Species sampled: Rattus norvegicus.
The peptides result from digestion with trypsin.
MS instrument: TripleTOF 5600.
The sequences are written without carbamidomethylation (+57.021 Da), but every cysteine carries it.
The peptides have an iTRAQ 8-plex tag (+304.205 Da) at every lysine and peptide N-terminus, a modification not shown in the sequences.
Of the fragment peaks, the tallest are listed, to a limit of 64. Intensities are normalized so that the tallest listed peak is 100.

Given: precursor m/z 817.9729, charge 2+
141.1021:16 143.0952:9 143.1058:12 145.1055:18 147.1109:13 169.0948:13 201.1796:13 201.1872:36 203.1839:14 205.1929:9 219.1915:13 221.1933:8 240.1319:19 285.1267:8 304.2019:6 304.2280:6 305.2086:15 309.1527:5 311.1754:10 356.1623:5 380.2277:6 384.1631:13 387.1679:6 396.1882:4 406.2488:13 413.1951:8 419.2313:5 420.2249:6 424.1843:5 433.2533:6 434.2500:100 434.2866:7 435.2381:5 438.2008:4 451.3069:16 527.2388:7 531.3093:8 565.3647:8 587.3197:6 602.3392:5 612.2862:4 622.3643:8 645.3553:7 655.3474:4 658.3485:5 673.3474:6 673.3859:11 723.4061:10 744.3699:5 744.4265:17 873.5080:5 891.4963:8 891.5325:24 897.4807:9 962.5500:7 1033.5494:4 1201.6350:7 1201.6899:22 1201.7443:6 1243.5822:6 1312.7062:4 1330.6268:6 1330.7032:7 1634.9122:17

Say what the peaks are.
y2 +NK	565.3647
y6	891.5325
y7 +A	962.5500
y10 +PAA	1201.6899
b1 +E	434.2500
b2 +P	531.3093
b3 +A	602.3392
b4 +A	673.3859
b5 +A	744.4265
y1-NH3	434.2866
y6-H2O	873.5080
internal PAAA	311.1754

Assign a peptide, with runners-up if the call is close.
{"EPAAAPATGNK": "near certain, 99%"}

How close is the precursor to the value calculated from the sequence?
Compared with the calculated m/z (817.9697), the error amounts to +3.9 ppm.

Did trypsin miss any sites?
Missed sites: 0.

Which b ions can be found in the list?
b1, b2, b3, b4 and b5.

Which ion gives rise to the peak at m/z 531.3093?
The signal at m/z 531.3093 corresponds to b2, namely the first 2 residues (EP), charge 1+.